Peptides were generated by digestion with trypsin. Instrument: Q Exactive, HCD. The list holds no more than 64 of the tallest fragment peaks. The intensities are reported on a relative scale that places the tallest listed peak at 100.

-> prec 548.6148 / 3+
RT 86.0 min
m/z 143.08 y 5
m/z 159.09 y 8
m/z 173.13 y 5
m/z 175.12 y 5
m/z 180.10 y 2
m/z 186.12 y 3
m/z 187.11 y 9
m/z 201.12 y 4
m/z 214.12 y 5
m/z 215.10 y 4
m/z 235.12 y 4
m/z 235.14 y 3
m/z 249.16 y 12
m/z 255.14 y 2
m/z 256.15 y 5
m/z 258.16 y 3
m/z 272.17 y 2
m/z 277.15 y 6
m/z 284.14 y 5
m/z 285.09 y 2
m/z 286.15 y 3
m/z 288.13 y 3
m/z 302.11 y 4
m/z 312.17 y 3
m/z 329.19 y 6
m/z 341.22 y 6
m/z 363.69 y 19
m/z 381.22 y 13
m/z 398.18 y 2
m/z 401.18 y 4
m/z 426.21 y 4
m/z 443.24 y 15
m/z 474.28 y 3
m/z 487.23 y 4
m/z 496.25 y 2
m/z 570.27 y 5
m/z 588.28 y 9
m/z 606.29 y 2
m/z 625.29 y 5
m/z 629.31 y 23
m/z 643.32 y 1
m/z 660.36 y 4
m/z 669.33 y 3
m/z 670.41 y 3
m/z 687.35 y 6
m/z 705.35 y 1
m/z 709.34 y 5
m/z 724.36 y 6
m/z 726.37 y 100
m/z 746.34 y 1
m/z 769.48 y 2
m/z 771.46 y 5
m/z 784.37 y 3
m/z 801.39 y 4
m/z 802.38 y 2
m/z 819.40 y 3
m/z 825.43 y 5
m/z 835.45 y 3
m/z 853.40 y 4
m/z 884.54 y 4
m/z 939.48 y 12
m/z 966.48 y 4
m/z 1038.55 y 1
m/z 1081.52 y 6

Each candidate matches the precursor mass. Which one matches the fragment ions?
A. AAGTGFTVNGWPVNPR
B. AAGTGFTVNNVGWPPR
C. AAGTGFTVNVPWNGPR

AAGTGFTVNVPWNGPR, labeled C.

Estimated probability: 0.99
Peak labels: 175.12 (y1) | 272.17 (y2) | 329.19 (y3) | 443.24 (y4) | 629.31 (y5) | 726.37 (y6) | 363.69 (y6 2+) | 825.43 (y7) | 939.48 (y8) | 1038.55 (y9) | 143.08 (b2) | 606.29 (b7) | 819.40 (b9) | 255.14 (y2-NH3) | 312.17 (y3-NH3) | 426.21 (y4-NH3) | 709.34 (y6-NH3) | 487.23 (b6-H2O) | 588.28 (b7-H2O) | 687.35 (b8-H2O) | 801.39 (b9-H2O) | 802.38 (b9-NH3) | 173.13 (int(TV-CO)) | 186.12 (int(VN-CO)) | 201.12 (int(TV)) | 214.12 (int(VN)) | 284.14 (int(PW)) | 159.09 (W immonium)